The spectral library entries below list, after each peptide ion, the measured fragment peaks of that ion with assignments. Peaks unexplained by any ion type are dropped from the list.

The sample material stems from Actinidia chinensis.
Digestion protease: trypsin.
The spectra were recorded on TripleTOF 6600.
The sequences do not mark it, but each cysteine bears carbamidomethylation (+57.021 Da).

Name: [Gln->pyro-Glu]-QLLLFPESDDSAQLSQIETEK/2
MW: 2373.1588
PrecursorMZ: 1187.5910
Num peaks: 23
227.103 10 internal-PE
258.139 7 y2-H2O
310.213 16 a3
338.207 99 b3
377.207 19 y3
423.294 48 a4
429.158 15 internal-PESD
451.293 100 b4
488.236 10 y4-H2O
506.240 17 y4
598.367 24 b5
619.324 11 y5
747.381 21 y6
816.409 10 y7-H2O
834.419 45 y7
888.914 82 y16++
947.492 41 y8
1075.557 31 y9
1210.574 7 b11-H2O
1233.618 14 y11
1348.652 21 y12
1463.671 10 y13
1923.893 27 y17
Certainty: 99%

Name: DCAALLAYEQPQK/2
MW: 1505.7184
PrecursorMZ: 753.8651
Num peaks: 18
136.078 16 Imm-Y
276.063 26 b2
347.101 26 b3
372.224 50 y3
418.135 51 b4
482.267 10 y4-H2O
483.263 13 y4-NH3
500.280 10 y4
531.224 39 b5
616.314 16 a6
629.316 16 y5
644.305 20 b6
792.393 78 y6
863.420 74 y7
976.509 100 y8
1089.597 59 y9
1160.623 7 y10
1231.669 23 y11
Certainty: 99%

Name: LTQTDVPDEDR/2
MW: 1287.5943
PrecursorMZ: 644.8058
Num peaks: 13
175.119 16 y1
230.114 11 internal-TQ
325.189 19 b3-H2O
444.238 11 b4
528.737 21 y9-H2O++
631.269 100 y5
635.809 21 precursor-H2O++
658.334 16 b6
730.338 42 y6
845.357 53 y7
946.399 57 y8
1057.441 21 y9-NH3
1074.472 26 y9
Certainty: 99%